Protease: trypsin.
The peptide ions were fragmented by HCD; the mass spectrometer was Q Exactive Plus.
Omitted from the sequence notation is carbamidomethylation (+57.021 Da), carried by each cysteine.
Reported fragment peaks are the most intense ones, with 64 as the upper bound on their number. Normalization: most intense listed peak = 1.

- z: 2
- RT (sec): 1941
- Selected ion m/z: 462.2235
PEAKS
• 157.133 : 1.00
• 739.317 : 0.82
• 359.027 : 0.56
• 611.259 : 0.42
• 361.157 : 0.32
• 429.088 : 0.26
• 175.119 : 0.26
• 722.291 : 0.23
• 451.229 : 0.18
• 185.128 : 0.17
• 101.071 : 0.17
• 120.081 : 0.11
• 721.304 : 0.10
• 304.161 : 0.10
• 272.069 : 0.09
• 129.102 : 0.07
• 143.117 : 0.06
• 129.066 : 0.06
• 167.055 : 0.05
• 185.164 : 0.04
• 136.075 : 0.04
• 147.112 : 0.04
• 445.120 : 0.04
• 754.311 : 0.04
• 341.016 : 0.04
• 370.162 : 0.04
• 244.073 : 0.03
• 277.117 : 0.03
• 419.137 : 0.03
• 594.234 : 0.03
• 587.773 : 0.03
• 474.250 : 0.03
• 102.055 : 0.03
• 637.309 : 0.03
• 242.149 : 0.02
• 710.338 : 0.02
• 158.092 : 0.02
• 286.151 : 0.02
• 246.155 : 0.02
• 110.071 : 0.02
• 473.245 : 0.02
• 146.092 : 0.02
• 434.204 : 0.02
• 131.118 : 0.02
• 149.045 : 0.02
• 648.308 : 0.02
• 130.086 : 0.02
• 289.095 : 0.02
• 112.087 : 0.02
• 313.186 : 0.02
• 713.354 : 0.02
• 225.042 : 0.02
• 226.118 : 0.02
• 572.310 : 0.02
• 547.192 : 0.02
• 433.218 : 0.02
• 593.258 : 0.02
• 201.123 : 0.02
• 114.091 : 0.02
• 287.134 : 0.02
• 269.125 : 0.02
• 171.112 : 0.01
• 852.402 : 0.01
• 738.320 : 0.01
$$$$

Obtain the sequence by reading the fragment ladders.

The precursor ion (m/z 462.2235, charge 2+) has a neutral mass of 922.432 Da.

y-ion ladder, read starting at the C-terminus, from H2O plus a proton (19.018):
y1 175.119: +156.101 = R
y2 304.161: +129.042 = E
y3 451.229: +147.068 = F
y4 611.259: +160.030 = C(+57.02)
y5 739.317: +128.058 = Q
y6 852.402: +113.085 = L/I
MH+ exceeds the last y ion by 71.04, corresponding to A

Take a proton (1.007) as the start and read the b series from the N-terminus:
b2 185.128: +184.121 = a gap (could be A + L/I, in either order)
b3 313.186: +128.058 = Q

Assigned peptide AIQCFER, theoretical mass 922.433 Da. The ladders do not distinguish L from I.

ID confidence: 99%
Fragment assignments:
* 101.071 = imm Q
* 102.055 = imm E
* 112.087 = imm R-NH3
* 120.081 = imm F
* 157.133 = a2
* 158.092 = y1-NH3
* 175.119 = y1
* 185.128 = b2
* 242.149 = IQ internal
* 277.117 = FE internal
* 286.151 = y2-H2O
* 287.134 = y2-NH3
* 289.095 = QC internal
* 304.161 = y2
* 313.186 = b3
* 361.157 = y5-H2O 2+
* 370.162 = y5 2+
* 433.218 = y3-H2O
* 434.204 = y3-NH3
* 451.229 = y3
* 594.234 = y4-NH3
* 611.259 = y4
* 721.304 = y5-H2O
* 722.291 = y5-NH3
* 739.317 = y5
* 852.402 = y6